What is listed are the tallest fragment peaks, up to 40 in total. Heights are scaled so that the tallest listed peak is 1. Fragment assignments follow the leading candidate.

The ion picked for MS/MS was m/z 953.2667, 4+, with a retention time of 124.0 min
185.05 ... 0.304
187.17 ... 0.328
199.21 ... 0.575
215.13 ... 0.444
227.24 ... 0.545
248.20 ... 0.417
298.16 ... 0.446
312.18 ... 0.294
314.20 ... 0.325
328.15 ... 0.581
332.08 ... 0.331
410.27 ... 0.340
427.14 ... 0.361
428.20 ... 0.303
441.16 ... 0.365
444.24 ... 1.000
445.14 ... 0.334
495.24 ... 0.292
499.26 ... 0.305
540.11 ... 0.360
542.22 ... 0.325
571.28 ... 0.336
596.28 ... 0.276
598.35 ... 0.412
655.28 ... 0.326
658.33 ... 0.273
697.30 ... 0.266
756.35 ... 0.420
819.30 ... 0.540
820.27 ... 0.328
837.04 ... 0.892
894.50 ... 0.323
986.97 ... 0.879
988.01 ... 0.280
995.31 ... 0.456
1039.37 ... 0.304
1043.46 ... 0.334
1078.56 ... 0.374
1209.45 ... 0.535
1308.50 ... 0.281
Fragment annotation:
y4+	444.24
y14++	837.04
y17++	986.97
a2+	199.21
b2+	227.24
b12+	1209.45
b10+	995.31
b3+	298.16
b7+	756.35
y2+	248.20
b4+	427.14
b5+	540.11
y4+ M+1	445.14
y18++	1043.46
b6+	655.28
y15++	894.50
b25-NH3++	1308.50
y6+	658.33
Match: LIAELDTPAATLSEDLALNADPLVK[+57.0215]IYEDTLPVTK
ID confidence: very low, 35%
Alternatives: something else [medium, 65%]
Precursor neutral mass: 3809.038 Da

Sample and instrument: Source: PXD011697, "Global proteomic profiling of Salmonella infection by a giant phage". The sample derives from Salmonella phage SPN3US. Recorded for this sample: material: cells; medium: M9CA medium with glucose. The proteins had been digested by trypsin. Instrument: Orbitrap Fusion Lumos. Expect fragment mass errors of up to 0.5 m/z.